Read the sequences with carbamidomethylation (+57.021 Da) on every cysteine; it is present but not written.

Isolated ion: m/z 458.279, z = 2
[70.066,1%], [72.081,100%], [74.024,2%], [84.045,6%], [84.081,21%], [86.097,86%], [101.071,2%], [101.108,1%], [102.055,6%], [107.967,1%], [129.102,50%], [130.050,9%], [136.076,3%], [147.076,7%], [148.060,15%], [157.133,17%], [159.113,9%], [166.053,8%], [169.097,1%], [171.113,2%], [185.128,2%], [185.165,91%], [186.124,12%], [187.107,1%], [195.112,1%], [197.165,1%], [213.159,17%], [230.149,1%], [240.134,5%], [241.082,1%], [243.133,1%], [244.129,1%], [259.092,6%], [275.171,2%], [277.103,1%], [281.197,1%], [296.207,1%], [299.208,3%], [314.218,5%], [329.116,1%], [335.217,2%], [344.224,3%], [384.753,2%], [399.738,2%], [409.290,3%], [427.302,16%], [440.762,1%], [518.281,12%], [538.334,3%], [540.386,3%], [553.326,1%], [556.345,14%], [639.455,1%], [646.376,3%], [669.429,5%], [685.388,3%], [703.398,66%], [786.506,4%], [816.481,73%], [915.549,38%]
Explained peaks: y1 +E at 148.060 | y2 +E at 277.103 | y4 +KL at 518.281 | y5 +K at 646.376 | y6 +G at 703.398 | y7 +L at 816.481 | b2 +VL at 213.159 | b6 at 639.455 | b7^2 +E at 384.753 | y1-H2O at 130.050 | y2-H2O at 259.092 | y6-H2O at 685.388 | y7-H2O^2 at 399.738 | a2 at 185.165 | precursor at 915.549 | int(LG) at 171.113 | int(GK) at 186.124 | int(LE) at 243.133 | int(LGK) at 299.208 | int(GKK) at 314.218 | int(LGKK) at 427.302 | immonium V at 72.081 | immonium E-H2O at 84.045 | immonium K-NH3 at 84.081 | immonium L/I at 86.097 | immonium K at 101.108 | immonium E at 102.055
Match: VLGKKLEE - confident
Mods: none | Chemical formula: C41H74N10O13 | Calculated mass: 914.5437 Da | Share of listed intensity explained: 79% | Cleavages seen: 6 of 7 | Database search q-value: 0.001 | Source protein: Barrier-to-autointegration factor (BANF1, O75531) | Measured neutral mass: 914.543 Da

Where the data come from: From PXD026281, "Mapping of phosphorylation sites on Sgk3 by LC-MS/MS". The sample under study is from Homo sapiens. Affinity- and ion-exchange-purified Sgk3 was reduced, alkylated with iodoacetamide, digested with GluC in urea/ammonium bicarbonate, and desalted on C18 stagetips. Nano-LC on a C18 column with a 60 min gradient, then data-dependent HCD on a Q Exactive HF or HF-X. Experimental condition: strain: HEK 293T cells (expression host); material: purified recombinant Sgk3 protein; extract: GluC digest. Proteolysis was carried out with Glu-C. Where isotope peaks gave a fragment's charge, it was converted to its singly charged m/z.